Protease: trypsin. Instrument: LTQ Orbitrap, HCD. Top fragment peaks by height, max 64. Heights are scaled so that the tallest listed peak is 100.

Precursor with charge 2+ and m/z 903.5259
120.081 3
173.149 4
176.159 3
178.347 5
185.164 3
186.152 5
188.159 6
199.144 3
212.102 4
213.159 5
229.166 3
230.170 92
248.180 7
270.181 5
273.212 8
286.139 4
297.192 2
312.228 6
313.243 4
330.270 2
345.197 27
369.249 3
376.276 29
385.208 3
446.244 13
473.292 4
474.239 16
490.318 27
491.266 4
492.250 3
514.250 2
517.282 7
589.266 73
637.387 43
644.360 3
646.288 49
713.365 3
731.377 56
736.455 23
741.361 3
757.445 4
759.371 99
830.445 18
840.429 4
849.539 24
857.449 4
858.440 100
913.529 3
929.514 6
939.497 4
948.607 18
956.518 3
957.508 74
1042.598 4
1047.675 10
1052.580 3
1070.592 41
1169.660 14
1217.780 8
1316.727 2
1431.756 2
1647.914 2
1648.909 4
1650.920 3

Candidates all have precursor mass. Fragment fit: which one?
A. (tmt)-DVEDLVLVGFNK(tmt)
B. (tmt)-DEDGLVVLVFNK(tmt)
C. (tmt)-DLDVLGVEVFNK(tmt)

(tmt)-DEDGLVVLVFNK(tmt) (B). b and y ions that find a matching peak: 6 for A, 18 for B and 8 for C.

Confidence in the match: 99%
Assigned peaks: 120.081 [imm F], 185.164 [LV-CO internal], 199.144 [VV internal], 213.159 [LV internal], 230.170 [tag ion], 270.181 [GLV internal], 286.139 [DGL internal], 312.228 [LVV internal], 345.197 [b1], 369.249 [GLVV internal], 376.276 [y1], 385.208 [DGLV internal], 446.244 [a2], 473.292 [y2-NH3], 474.239 [b2], 490.318 [y2], 589.266 [b3], 637.387 [y3], 646.288 [b4], 731.377 [a5], 736.455 [y4], 741.361 [b5-H2O], 759.371 [b5], 830.445 [a6], 840.429 [b6-H2O], 849.539 [y5], 858.440 [b6], 929.514 [a7], 939.497 [b7-H2O], 948.607 [y6], 957.508 [b7], 1042.598 [a8], 1047.675 [y7], 1052.580 [b8-H2O], 1070.592 [b8], 1169.660 [b9], 1217.780 [y9], 1316.727 [b10]